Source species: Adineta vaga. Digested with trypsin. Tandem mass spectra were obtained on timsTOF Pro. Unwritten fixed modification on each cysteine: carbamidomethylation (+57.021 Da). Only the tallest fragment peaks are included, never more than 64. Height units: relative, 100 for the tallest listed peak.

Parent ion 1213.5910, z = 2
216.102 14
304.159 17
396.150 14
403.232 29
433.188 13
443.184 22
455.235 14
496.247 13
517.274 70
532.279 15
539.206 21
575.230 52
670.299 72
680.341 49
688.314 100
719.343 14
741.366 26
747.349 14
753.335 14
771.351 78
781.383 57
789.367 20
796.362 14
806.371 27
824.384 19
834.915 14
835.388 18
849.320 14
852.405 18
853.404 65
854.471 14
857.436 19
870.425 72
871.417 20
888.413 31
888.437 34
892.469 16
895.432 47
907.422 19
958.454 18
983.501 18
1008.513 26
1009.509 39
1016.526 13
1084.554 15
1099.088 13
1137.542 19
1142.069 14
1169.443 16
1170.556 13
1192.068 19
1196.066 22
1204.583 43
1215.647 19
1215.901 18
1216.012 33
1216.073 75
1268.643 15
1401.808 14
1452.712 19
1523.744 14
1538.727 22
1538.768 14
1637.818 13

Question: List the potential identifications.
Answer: {"ETETNITVSSINELNTYNVER": "99%"}

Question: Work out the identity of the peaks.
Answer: 688.31 = b6 | 771.35 = b7-H2O | 870.43 = b8-H2O | 670.30 = b6-H2O | 517.27 = y4 | 781.38 = y6 | 575.23 = b5 | 680.34 = y5 | 895.43 = y7 | 1204.58 = p-H2O++ | 888.44 = b8 | 403.23 = y3 | 1008.51 = y8 | 443.18 = b4-H2O | 1538.73 = y13 | 871.42 = b8-NH3 | 789.37 = b7 | 1137.54 = y9 | 958.45 = b9-NH3 | 983.50 = y17++ | 304.16 = y2 | 1637.82 = y14

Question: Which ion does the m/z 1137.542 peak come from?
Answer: At m/z 1137.542: y9, corresponding to the last 9 residues (ELNTYNVER), charge 1+.

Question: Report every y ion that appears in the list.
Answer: y2, y3, y4, y5, y6, y7, y8, y9, y13, y14 and y17.